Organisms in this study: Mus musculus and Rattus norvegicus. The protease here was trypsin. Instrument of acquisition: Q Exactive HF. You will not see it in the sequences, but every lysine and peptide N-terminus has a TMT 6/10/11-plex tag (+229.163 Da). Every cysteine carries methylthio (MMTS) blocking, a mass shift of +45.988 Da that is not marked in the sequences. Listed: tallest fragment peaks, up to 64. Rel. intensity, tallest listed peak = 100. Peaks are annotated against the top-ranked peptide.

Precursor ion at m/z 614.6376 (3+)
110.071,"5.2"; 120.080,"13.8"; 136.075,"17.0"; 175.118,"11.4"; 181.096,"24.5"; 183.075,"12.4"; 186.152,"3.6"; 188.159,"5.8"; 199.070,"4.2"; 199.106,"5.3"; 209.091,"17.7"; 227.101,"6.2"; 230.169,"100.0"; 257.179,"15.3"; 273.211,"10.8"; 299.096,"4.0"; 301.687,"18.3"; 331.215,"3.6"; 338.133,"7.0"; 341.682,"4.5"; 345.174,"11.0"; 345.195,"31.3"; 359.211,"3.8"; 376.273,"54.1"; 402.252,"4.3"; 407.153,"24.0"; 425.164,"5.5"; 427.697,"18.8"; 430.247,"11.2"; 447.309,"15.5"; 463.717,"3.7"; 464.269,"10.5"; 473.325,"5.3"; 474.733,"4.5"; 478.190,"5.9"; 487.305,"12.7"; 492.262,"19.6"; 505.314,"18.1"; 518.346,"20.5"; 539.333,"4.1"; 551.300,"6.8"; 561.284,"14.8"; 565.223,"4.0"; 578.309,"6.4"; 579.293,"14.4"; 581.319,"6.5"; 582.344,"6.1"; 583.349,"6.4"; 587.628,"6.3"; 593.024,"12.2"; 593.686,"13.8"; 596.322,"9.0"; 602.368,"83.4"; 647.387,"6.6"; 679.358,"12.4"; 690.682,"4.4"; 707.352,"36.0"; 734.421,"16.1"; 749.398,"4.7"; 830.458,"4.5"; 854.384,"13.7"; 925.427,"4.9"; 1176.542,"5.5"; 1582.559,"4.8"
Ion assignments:
120.080 immonium F
199.106 PE-CO internal
209.091 PE-H2O internal
227.101 PE internal
230.169 tag ion
301.687 y(3)++
345.195 b(1)
376.273 y(1)
464.269 a(2)
487.305 y(2)-H2O
492.262 b(2)
505.314 y(2)
551.300 a(3)
561.284 b(3)-H2O
579.293 b(3)
602.368 y(3)
679.358 a(4)
707.352 b(4)
830.458 y(5)
854.384 b(5)
925.427 b(6)
1176.542 b(9)-CH4SO
Candidate peptides:
1. DFSQM[Oxidation]ASNNPEK - near certain, 99%
Mods: oxidation on M5
Theoretical neutral mass: 1840.9031 Da
Explained intensity: 57%
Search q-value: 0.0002
Stretches of unproven order: none